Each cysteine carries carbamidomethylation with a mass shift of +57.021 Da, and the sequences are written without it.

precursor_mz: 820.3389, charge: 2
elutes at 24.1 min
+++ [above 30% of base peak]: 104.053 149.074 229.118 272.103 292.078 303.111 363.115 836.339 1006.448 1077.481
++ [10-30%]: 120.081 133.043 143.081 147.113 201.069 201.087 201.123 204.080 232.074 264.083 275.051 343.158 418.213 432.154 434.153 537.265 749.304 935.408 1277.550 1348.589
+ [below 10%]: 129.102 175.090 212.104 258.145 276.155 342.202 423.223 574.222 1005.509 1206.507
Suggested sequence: MCAAEAAVSD(-h2o)DNFEK
Match probability: 0.45
Also possible: MCAAEAAVSDD(-h2o)NFEK (prob. 0.45)
The doubt is over which residue is modified.
Source protein: Albumin 2 (alb2, Q03156); Residues: 413-427; Protein's organism: Salmo salar
Fragment annotation for the first candidate:
104.053: imm(M)
120.081: imm(F)
129.102: y1-H2O
133.043: imm(C(cam))
143.081: int(AA)
147.113: y1
201.087: int(AE)
204.080: int(CA-CO)
232.074: int(CA)
258.145: y2-H2O
264.083: a2
276.155: y2
292.078: b2
303.111: int(CAA)
343.158: int(AAEA)
363.115: b3
423.223: y3
432.154: int(CAAE)
434.153: b4
537.265: y4
749.304: y6
836.339: y7
935.408: y8
1006.448: y9
1077.481: y10
1277.550: y12
1348.589: y13

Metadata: Sample organism: Salmo salar. Experimental condition: material: blood serum. The proteins had been digested by trypsin. Mass spectrometer: Q Exactive. Fragmentation method: HCD.